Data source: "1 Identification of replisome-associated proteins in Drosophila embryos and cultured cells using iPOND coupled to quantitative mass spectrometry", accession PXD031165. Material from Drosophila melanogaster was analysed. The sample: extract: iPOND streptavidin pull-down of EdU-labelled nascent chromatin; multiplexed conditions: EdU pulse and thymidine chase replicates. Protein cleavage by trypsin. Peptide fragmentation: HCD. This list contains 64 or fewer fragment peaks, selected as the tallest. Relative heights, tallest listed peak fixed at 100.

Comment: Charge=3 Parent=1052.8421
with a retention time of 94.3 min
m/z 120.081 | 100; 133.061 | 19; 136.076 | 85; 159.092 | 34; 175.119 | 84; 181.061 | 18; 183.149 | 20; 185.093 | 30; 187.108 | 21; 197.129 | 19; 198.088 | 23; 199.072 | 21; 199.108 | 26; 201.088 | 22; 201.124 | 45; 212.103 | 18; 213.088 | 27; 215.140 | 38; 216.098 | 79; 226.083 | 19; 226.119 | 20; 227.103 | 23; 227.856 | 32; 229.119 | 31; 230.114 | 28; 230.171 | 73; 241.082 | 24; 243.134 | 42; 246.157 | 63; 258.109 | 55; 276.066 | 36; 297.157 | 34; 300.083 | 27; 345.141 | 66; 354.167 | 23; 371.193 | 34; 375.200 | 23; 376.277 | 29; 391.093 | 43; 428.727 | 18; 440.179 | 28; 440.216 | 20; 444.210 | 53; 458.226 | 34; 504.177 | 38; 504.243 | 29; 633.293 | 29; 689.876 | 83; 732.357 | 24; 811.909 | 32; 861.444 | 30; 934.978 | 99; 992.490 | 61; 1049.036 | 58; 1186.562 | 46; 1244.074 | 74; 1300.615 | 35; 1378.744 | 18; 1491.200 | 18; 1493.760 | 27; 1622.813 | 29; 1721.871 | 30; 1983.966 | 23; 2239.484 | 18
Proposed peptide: VSQELIDC(cam)DIDFVEDTTSK(tmt)VEEEAR - high
PTMs: carbamidomethylation on C8 and a TMT 6/10/11-plex tag on K19; Calculated mass: 3155.5019 Da; Error: +0.8 ppm; Matched intensity: 73%; Backbone bonds with an ion: 17 of 24; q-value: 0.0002; Organism: Drosophila melanogaster; Precursor neutral mass: 3155.504 Da
Identified fragments: 120.081 imm(F), 175.119 y1, 187.108 b2, 198.088 SQ-H2O internal, 201.088 EA internal, 201.124 ID-CO internal, 215.140 EL-CO internal, 216.098 SQ internal, 229.119 ID internal, 230.114 QE-CO internal, 230.171 intact tag, 243.134 EL internal, 246.157 y2, 258.109 QE internal, 276.066 DC(cam) internal, 297.157 b3-H2O, 345.141 SQE internal, 371.193 QEL internal, 375.200 y3, 391.093 DC(cam)D internal, 444.210 b4, 458.226 SQEL internal, 504.177 IDC(cam)D internal, 504.243 y4, 689.876 y10++, 732.357 y6, 811.909 y12++, 861.444 y13++, 934.978 y14++, 992.490 y15++, 1049.036 y16++, 1186.562 y18++, 1244.074 y19++, 1300.615 y20++, 1378.744 y10, 1493.760 y11, 1622.813 y12, 1721.871 y13, 1983.966 y15